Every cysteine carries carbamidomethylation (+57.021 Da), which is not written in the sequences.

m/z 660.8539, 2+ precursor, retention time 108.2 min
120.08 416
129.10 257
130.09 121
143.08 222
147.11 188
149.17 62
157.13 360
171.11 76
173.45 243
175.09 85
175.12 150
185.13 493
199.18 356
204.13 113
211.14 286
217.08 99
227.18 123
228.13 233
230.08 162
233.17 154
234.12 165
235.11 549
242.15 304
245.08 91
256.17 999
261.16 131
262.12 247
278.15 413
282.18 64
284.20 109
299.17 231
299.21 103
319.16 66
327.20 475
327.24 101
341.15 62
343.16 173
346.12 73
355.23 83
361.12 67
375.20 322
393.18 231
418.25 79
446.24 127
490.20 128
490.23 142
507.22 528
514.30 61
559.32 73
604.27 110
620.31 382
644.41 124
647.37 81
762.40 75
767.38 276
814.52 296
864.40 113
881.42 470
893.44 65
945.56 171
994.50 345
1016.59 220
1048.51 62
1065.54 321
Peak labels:
  147.11 y1 +K
  278.15 y2 +M
  393.18 y3 +D
  507.22 y4 +N
  620.31 y5 +L
  767.38 y6 +F
  881.42 y7 +N
  994.50 y8 +L
  1065.54 y9 +A
  143.08 b2 +AA
  256.17 b3 +I
  327.20 b4 +A
  129.10 y1-H2O
  130.09 y1-NH3
  490.20 y4-NH3
  864.40 y7-NH3
  1048.51 y9-NH3
  299.21 a4
  157.13 int(AI-CO)
  185.13 int(AI)
  228.13 int(LN)
  230.08 int(ND)
  233.17 int(FL-CO)
  234.12 int(NF-CO)
  261.16 int(FL)
  262.12 int(NF)
  299.17 int(ALN)
  343.16 int(LND)
  361.12 int(NDM)
  375.20 int(LNF)
  446.24 int(ALNF)
  490.23 int(FLND)
  120.08 immonium F
Best match: AAIALNFLNDMK - 99%
PTMs: none
Molecular formula: C59H97N15O17S
Bonds covered: 10 of 11
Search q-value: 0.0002
Protein match: Uracil-DNA glycosylase, family 4 (HMPREF0397_1577, D5REE2)
Position in protein: 177-188
Taxon: Fusobacterium nucleatum
Neutral mass: 1319.693 Da
Order taken from the database: none
Further peaks fit a co-eluting peptide: ILGAILFEQTMDSKIDGK/3 at m/z 660.36, with y2 204.13, b2 227.18, b3 284.20, y3 319.16, b4 355.23, y6 647.37, y7 762.40, y8 893.44

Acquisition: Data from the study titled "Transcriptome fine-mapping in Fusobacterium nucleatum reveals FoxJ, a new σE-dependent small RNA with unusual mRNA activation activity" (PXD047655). Species sampled: Fusobacterium nucleatum subsp. nucleatum ATCC 23726. Recorded for this sample: strain: ATCC 23726; material: cells; genome: NZ_CP028109.1. Proteins were proteolysed with trypsin. Spectra were acquired by HCD fragmentation; the instrument was Orbitrap Fusion.